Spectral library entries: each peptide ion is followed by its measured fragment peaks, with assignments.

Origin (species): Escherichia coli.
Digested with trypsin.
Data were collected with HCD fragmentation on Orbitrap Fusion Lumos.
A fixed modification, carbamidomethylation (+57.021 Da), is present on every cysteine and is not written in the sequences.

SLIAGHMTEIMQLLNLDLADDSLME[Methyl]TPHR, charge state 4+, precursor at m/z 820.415
178.288	538	?
201.124	145	b(2)
219.150	205	?
228.135	145	internal LN
260.107	179	internal MQ
409.232	370	y(3)
510.280	235	y(4)
527.276	161	b(10)(2+)
592.796	152	b(11)(2+)
653.339	241	y(5)
656.826	629	b(12)(2+)
713.368	637	b(13)(2+)
746.378	280	?
757.354	382	y(13)(2+)
769.909	177	b(14)(2+)
784.380	332	y(6)
813.896	257	y(14)(2+)
816.409	248	?
816.660	202	?
870.918	999	y(15)(2+)
883.474	134	b(16)(2+)
883.975	172	b(16)(2+) 13C
906.034	149	?
906.535	213	?
918.948	132	y(16)-NH3(2+)
927.460	917	y(16)(2+)
940.459	412	b(9)
984.002	432	y(17)(2+)
1011.184	213	?
1011.518	594	?
1039.520	154	y(18)-NH3(2+)
1048.031	272	y(18)(2+)
1053.543	815	b(10)
1099.525	147	y(9)
1175.646	152	?
1184.583	367	b(11)
1210.114	195	?
1214.551	280	y(10)
1285.589	253	y(11)
1312.642	306	b(12)
Posterior probability: 90%

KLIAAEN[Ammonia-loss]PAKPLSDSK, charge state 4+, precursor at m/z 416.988
155.118	109	?
157.134	84	?
178.287	494	?
216.135	70	y(2)-H2O
234.146	558	y(2)
242.187	255	b(2)
266.115	71	internal N[Ammonia-loss]PA
274.159	117	?
274.188	69	?
280.167	79	?
292.170	128	?
294.110	149	?
311.136	121	?
314.848	185	y(9)(3+)
337.855	77	?
341.512	479	?
346.975	311	?
355.272	289	b(3)
377.183	156	?
389.216	79	?
395.194	94	?
413.205	81	internal PLSD
422.205	92	?
426.309	512	b(4)
436.206	240	y(4)
459.247	116	?
469.352	71	a(5)
471.769	850	y(9)(2+)
497.347	772	b(5)
497.766	161	?
506.279	87	?
506.781	127	?
534.274	98	?
549.290	75	y(5)
584.799	230	y(11)(2+)
598.795	73	?
626.390	158	b(6)
643.417	159	?
646.343	999	y(6)
845.475	93	y(8)
Posterior probability: 90%